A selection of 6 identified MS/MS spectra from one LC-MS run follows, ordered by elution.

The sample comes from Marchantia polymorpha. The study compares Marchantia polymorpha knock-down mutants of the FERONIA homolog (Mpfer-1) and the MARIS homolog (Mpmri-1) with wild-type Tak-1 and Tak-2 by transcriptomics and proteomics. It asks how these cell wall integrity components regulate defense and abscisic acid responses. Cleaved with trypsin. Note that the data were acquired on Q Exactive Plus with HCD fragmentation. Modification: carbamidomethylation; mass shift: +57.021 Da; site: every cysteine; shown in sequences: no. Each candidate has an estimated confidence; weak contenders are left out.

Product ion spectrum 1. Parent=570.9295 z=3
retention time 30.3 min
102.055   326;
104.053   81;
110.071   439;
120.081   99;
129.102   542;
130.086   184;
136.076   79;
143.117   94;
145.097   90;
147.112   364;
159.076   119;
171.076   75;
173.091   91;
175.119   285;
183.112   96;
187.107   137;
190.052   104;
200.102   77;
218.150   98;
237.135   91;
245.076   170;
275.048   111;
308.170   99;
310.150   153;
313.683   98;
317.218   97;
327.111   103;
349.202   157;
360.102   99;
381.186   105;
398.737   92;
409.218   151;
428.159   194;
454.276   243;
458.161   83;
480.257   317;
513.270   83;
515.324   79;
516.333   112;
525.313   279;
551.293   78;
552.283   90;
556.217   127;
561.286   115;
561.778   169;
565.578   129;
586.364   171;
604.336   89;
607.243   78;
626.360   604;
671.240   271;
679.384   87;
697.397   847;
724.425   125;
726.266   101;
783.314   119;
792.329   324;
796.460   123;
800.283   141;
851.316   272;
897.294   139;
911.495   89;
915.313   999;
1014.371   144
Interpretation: [Acetyl]-M[Oxidation]HTQDEDVATAHVAK (99%)
Labelled peaks: {"102.055": "immonium E", "104.053": "immonium M", "110.071": "immonium H", "129.102": "y1-18", "130.086": "y1-17", "145.097": "internal-AT-28", "147.112": "y1", "173.091": "internal-AT", "190.052": "b1", "218.150": "y2", "237.135": "internal-HV", "245.076": "internal-DE", "308.170": "internal-AHV", "310.150": "internal-TAH", "313.683": "y6(2+)", "317.218": "y3", "327.111": "b2", "349.202": "y7(2+)", "360.102": "internal-DED", "381.186": "internal-ATAH", "398.737": "y8(2+)", "409.218": "internal-TAHV", "428.159": "b3", "454.276": "y4", "458.161": "b7(2+)", "525.313": "y5", "556.217": "b4", "607.243": "b5-64", "626.360": "y6", "671.240": "b5", "679.384": "y7-18", "697.397": "y7", "796.460": "y8", "800.283": "b6", "851.316": "b7-64", "897.294": "b7-18", "911.495": "y9", "915.313": "b7", "1014.371": "b8"}

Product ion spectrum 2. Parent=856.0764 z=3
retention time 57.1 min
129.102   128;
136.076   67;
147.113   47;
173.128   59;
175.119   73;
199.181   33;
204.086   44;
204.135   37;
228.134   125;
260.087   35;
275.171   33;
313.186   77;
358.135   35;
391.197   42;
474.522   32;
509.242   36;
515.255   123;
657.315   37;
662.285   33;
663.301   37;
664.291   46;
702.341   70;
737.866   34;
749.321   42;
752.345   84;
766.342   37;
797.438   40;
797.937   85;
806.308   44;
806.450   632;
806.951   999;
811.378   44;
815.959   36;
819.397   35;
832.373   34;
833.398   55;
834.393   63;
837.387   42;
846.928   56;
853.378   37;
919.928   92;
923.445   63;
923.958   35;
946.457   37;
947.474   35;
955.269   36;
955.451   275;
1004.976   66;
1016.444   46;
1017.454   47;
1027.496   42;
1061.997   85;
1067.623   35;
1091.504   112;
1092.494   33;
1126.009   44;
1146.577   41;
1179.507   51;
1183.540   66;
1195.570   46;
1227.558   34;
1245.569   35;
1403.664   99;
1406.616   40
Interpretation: LSDGANVASNYAPSKPLDTQM[Oxidation]DAGK (99%)
Labelled peaks: {"129.102": "y1-18", "136.076": "immonium Y", "147.113": "y1", "173.128": "a2", "204.135": "y2", "260.087": "internal-SDG", "275.171": "y3", "313.186": "internal-PSK", "358.135": "internal-DGAN", "657.315": "b7", "702.341": "y13(2+)", "737.866": "y14(2+)", "749.321": "y7-17", "766.342": "y7", "819.397": "y15(2+)", "919.928": "y17(2+)", "923.445": "y18-64(2+)", "946.457": "y18-18(2+)", "955.451": "y18(2+)", "1004.976": "y19(2+)", "1061.997": "y20(2+)", "1091.504": "y10", "1092.494": "b11", "1183.540": "y23(2+)", "1403.664": "y13"}

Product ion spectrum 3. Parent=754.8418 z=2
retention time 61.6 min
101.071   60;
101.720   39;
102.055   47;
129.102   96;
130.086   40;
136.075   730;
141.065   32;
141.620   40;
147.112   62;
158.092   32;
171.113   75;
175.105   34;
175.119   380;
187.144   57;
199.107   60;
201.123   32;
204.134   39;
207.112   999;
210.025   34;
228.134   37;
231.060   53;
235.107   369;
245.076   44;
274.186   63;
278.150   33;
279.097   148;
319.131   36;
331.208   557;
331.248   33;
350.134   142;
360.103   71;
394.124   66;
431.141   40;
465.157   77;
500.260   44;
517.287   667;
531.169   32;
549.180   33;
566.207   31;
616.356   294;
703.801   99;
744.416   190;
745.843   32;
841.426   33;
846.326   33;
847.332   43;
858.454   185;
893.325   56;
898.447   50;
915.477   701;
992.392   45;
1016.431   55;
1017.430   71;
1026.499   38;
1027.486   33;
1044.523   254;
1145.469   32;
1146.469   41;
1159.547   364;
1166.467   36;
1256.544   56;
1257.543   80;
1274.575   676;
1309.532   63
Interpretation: AYDDEGNQVWGVR (99%)
Labelled peaks: {"101.071": "immonium Q", "102.055": "immonium E", "136.075": "immonium Y", "158.092": "y1-17", "175.119": "y1", "207.112": "a2", "228.134": "internal-QV", "231.060": "internal-DD", "235.107": "b2", "245.076": "internal-DE", "274.186": "y2", "279.097": "internal-YD", "331.208": "y3", "350.134": "b3", "360.103": "internal-DDE", "394.124": "internal-YDD", "465.157": "b4", "500.260": "y4-17", "517.287": "y4", "616.356": "y5", "744.416": "y6", "841.426": "y7-17", "858.454": "y7", "893.325": "b8", "898.447": "y8-17", "915.477": "y8", "992.392": "b9", "1027.486": "y9-17", "1044.523": "y9", "1159.547": "y10", "1257.543": "y11-17", "1274.575": "y11"}

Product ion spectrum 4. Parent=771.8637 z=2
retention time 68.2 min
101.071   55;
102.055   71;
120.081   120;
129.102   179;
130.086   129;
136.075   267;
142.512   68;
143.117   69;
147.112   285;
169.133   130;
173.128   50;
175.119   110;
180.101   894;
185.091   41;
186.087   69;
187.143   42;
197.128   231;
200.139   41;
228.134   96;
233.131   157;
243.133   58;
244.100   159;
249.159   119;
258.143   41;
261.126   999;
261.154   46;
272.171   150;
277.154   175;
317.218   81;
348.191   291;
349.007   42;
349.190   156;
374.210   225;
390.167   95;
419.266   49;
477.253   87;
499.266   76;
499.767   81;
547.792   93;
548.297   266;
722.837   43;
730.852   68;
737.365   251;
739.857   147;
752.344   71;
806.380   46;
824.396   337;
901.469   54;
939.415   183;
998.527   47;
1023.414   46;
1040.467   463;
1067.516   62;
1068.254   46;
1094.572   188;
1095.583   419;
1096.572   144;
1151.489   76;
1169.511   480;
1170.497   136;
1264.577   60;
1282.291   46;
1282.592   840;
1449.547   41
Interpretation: LM[Oxidation]IETDSPYCGIK (99%)
Labelled peaks: {"102.055": "immonium E", "129.102": "y1-18", "130.086": "y1-17", "136.075": "immonium Y", "147.112": "y1", "185.091": "internal-SP", "197.128": "b2-64", "233.131": "a2", "243.133": "internal-IE", "261.126": "b2", "317.218": "y3", "374.210": "b3", "390.167": "internal-M[Oxidation]IE", "477.253": "y4", "737.365": "y6", "739.857": "p-64(2+)", "806.380": "y7-18", "824.396": "y7", "939.415": "y8", "1040.467": "y9", "1151.489": "y10-18", "1169.511": "y10", "1264.577": "y11-18", "1282.592": "y11"}

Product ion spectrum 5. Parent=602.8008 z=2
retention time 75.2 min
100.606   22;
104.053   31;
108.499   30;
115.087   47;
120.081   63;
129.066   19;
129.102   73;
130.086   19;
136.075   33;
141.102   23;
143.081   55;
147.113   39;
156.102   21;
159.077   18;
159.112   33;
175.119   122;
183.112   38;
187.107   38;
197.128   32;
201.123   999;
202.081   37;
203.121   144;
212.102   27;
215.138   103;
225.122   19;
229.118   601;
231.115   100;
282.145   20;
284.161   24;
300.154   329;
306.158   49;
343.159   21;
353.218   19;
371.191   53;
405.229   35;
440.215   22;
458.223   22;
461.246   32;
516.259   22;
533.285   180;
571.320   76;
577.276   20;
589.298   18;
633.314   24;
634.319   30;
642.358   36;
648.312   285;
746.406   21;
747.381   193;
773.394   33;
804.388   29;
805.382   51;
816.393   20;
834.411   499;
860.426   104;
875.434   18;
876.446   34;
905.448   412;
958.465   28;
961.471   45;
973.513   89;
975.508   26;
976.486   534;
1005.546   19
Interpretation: DIAASVDQVMR (99%)
Labelled peaks: {"104.053": "immonium M", "115.087": "internal-AA-28", "143.081": "internal-AA", "159.077": "internal-AS", "159.112": "internal-SV-28", "175.119": "y1", "187.107": "internal-SV", "201.123": "a2", "229.118": "b2", "282.145": "b3-18", "300.154": "b3", "306.158": "y2", "343.159": "internal-VDQ", "371.191": "b4", "405.229": "y3", "440.215": "b5-18", "458.223": "b5", "516.259": "y4-17", "533.285": "y4", "648.312": "y5", "747.381": "y6", "816.393": "y7-18", "834.411": "y7", "905.448": "y8", "976.486": "y9"}
Probably mixed in: MVLSMAPGLER/2 at m/z 602.32, with b2 231.115, y5 571.320, y6 642.358, y7 773.394, y8 860.426, y9 973.513

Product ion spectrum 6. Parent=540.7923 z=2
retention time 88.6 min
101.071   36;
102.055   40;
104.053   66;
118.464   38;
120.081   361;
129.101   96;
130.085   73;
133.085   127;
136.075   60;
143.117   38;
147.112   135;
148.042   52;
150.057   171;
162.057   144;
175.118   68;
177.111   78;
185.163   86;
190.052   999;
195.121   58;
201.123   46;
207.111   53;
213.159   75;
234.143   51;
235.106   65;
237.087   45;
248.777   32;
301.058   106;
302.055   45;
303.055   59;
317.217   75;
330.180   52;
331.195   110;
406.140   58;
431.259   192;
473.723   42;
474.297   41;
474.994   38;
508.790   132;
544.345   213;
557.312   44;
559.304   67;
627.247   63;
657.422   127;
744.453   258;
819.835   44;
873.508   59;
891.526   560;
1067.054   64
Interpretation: [Acetyl]-M[Oxidation]FSIINGLK (99%)
Labelled peaks: {"104.053": "immonium M", "120.081": "immonium F", "129.101": "y1-18", "130.085": "y1-17", "147.112": "y1", "162.057": "a1", "190.052": "b1", "201.123": "internal-SI", "207.111": "internal-FS-28", "235.106": "internal-FS", "317.217": "y3", "406.140": "b3-18", "431.259": "y4", "508.790": "p-64(2+)", "544.345": "y5", "657.422": "y6", "744.453": "y7", "873.508": "y8-18", "891.526": "y8"}